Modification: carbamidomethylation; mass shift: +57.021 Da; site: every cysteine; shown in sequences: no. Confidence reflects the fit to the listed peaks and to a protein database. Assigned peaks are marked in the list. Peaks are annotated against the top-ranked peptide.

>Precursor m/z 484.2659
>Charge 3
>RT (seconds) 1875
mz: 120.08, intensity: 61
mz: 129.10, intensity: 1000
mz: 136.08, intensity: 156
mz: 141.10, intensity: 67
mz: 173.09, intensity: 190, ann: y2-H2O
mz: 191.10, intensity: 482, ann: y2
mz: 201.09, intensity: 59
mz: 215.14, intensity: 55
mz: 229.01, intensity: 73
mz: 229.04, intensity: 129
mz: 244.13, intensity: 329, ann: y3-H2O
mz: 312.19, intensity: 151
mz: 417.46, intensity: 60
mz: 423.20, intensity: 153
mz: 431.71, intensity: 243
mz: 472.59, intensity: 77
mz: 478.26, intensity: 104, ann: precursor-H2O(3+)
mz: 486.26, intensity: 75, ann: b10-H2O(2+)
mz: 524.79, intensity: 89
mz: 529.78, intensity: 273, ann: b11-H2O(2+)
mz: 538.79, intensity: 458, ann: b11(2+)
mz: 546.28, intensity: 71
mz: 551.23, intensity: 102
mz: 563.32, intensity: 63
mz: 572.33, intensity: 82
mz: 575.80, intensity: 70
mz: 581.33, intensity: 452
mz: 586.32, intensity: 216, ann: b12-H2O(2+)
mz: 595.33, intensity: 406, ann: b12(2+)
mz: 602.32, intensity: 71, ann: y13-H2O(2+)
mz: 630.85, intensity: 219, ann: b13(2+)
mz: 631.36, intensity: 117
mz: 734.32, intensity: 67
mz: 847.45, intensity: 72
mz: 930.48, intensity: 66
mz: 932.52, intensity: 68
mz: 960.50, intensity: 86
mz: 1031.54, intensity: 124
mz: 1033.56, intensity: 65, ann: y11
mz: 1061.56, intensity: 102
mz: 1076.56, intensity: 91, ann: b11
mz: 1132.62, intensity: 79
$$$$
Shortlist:
* KTTSASRAVSSLATA 90%
Modified residues: none | Molecular formula: C59H107N19O23 | Precursor mass error: -2.0 ppm | Explained intensity: 43% | Observed mass: 1449.776 Da | Stretches of unproven order: K1-S4, A5-S11, T14-A15

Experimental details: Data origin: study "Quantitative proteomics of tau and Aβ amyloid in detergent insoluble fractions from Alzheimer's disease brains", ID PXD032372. Species sampled: Homo sapiens. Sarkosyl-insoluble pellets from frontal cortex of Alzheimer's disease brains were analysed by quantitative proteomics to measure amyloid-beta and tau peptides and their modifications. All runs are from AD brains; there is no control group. The sample: material: frontal cortex; clinical group: Alzheimer's disease. The protease here was Lys-N. Run on Orbitrap Eclipse, fragmented with HCD.